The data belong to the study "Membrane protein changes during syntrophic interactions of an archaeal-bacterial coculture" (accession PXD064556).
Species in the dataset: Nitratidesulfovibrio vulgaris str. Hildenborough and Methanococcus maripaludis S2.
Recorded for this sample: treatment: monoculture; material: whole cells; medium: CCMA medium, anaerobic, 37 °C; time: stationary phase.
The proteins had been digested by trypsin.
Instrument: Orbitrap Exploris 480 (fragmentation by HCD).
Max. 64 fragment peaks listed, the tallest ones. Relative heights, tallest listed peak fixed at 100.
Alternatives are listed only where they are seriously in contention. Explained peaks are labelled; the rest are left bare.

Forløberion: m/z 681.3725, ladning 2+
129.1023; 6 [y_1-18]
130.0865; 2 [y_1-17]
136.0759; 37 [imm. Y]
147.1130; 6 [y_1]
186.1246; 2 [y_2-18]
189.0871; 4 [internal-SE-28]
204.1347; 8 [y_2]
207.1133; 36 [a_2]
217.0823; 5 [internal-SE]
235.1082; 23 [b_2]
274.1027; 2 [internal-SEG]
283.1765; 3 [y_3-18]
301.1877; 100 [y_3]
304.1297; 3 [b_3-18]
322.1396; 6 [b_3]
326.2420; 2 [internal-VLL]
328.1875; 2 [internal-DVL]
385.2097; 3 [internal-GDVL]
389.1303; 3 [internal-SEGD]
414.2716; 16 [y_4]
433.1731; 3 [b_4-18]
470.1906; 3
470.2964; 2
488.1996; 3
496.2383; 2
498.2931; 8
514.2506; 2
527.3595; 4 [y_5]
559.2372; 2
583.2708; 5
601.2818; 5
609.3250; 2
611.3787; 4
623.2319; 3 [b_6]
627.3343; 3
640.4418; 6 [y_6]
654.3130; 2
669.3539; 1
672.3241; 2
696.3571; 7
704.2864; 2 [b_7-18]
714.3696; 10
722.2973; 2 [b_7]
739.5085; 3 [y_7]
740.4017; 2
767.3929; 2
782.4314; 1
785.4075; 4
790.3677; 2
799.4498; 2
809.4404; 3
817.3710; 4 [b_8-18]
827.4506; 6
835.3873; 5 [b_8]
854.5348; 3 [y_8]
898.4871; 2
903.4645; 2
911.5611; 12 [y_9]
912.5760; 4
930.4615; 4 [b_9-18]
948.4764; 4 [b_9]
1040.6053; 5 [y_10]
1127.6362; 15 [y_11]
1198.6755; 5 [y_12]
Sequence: YASEGDVLLIPGK (confidence 0.50) / YASEGDVILIPGK (confidence 0.50)
Observed mass: 1360.730 Da